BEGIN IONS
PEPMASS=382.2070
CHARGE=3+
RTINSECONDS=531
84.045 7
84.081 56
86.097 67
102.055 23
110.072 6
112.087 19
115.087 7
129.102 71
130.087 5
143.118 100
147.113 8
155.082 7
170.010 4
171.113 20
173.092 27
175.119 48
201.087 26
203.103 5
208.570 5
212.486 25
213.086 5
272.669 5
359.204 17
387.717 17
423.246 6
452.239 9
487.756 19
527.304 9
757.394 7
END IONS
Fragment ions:
84.045	imm(E-H2O)
102.055	imm(E)
112.087	imm(R-NH3)
143.118	a2
171.113	b2
175.119	y1
272.669	y4^2
387.717	y6^2
452.239	y7^2
487.756	y8^2
527.304	y4-NH3
757.394	y6-NH3
Peptide: AVAETENVRR
P(correct): 99%
Monoisotopic mass: 1143.5996 Da | Matched intensity: 45% | Bonds covered: 5 of 9 | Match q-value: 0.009 | Measured neutral mass: 1143.599 Da

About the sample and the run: This sample is of Hyphomicrobium sp. MC8b origin. Cell pellets lysed in LDS buffer with bead beating; short SDS-PAGE, single gel band in-gel trypsin digestion; nanoLC C18 90-min gradient on Q Exactive HF, Top20 data-dependent HCD, label-free quantification. Peptides were generated by digestion with trypsin. Run on Q Exactive HF.